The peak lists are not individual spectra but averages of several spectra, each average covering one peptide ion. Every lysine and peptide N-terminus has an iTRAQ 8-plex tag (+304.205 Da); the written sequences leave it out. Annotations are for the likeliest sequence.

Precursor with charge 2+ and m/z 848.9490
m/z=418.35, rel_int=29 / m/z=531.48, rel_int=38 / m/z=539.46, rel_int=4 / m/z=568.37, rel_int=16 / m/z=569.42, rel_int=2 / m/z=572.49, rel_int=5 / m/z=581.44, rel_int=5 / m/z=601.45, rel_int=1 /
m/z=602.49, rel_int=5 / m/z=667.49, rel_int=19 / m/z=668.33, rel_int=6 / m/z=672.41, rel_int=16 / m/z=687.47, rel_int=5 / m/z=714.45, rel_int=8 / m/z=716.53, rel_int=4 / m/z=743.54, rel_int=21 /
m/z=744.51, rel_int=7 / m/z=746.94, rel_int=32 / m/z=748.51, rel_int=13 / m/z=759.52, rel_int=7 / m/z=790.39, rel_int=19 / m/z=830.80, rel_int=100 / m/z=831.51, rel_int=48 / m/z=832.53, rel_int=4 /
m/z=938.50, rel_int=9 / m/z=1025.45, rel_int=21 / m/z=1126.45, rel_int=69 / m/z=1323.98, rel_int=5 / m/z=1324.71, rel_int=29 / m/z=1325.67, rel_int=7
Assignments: 672.41 y_7, 759.52 y_8, 938.50 b_7, 1025.45 b_8, 1126.45 b_9, 1324.71 b_11, 1325.67 b_11 13C
Best hit: VASSTSTSTPTPASV
Assignment confidence: fairly confident
Alternative assignments: -
Molecular formula: C64[13C]7H121N18[15N]O28; Explained intensity: 28%; Bond coverage: 4 of 14; Protein: ATP-dependent zinc metalloprotease FTSH 8, chloroplastic (FTSH8, Q8W585); Protein positions: 671-685; Protein's organism: Arabidopsis thaliana

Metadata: The material is from Arabidopsis thaliana. Fragmentation mode: CID. Fragment tolerance: 0.5 m/z.